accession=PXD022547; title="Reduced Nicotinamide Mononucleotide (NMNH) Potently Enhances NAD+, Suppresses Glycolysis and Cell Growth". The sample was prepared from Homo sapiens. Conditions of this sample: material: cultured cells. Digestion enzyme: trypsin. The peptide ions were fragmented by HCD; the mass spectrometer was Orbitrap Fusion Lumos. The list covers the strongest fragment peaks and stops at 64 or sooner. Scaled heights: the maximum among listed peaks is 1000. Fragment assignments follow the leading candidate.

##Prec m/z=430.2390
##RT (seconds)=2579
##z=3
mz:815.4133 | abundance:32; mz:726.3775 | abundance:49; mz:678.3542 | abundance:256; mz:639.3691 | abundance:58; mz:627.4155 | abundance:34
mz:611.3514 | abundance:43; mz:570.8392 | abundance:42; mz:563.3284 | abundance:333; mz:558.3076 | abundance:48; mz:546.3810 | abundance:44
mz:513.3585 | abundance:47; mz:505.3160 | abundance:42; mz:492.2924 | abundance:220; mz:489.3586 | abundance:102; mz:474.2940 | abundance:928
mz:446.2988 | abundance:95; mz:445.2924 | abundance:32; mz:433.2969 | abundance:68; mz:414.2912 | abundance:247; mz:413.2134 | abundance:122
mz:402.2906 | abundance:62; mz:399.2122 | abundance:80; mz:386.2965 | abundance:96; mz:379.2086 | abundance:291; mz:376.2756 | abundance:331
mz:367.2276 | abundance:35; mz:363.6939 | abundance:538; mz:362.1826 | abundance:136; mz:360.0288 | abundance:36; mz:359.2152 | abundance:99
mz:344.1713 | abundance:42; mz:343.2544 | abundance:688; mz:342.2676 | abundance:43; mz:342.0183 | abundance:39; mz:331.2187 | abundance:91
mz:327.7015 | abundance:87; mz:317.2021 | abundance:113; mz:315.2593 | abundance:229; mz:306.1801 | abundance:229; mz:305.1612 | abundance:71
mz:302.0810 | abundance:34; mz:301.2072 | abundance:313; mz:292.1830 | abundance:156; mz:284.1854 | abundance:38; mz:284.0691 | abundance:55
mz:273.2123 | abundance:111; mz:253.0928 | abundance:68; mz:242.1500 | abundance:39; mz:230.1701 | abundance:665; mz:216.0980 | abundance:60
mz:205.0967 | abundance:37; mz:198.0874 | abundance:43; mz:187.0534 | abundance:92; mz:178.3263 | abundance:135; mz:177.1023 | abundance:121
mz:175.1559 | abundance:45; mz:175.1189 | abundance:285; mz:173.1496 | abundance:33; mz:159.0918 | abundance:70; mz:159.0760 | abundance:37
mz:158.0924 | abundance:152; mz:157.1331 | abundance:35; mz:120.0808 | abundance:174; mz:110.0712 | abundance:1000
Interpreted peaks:
110.07 immonium H
474.29 b2
343.25 b1
230.17 tag ion
363.69 b4 2+
563.33 y5
379.21 y3
175.12 y1
678.35 y6
306.18 b3 2+
315.26 a1
492.29 y4
120.08 immonium F
158.09 y1-NH3
362.18 y3-NH3
177.10 GF-CO internal
446.30 a2
399.21 b5 2+
305.16 y2-NH3
253.09 HD internal
726.38 b4
611.35 b3
242.15 AIG internal
205.10 GF internal
815.41 y7
Ranking:
  [TMT6plex]-IMHDAIGFR: very strong, 99%
PTMs: a TMT 6/10/11-plex tag on the N-terminus | Elemental formula: C55[13C]4H94N15[15N]O14S | Calculated monoisotopic mass: 1287.6961 Da | Intensity explained: 68% | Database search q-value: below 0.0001 | Protein's organism: Homo sapiens | Observed mass: 1287.695 Da